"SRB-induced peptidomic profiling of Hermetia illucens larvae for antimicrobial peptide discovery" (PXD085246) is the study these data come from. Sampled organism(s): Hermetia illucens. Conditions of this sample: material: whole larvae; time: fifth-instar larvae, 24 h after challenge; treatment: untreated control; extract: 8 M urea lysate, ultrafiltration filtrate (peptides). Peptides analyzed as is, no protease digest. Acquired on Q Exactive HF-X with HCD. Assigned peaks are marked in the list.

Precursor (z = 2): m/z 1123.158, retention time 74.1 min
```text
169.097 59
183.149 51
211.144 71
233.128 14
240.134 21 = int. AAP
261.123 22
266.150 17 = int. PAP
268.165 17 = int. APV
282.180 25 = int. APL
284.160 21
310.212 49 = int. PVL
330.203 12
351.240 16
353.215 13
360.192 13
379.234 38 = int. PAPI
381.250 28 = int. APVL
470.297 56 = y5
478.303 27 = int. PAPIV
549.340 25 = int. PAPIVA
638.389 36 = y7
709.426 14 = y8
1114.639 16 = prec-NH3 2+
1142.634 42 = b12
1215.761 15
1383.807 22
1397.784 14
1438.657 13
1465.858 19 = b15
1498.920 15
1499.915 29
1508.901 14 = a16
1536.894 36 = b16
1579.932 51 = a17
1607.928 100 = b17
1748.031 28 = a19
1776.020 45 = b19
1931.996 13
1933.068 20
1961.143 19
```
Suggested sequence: AYSAPVLAARAAPLLAAPAPIVAA (0.60)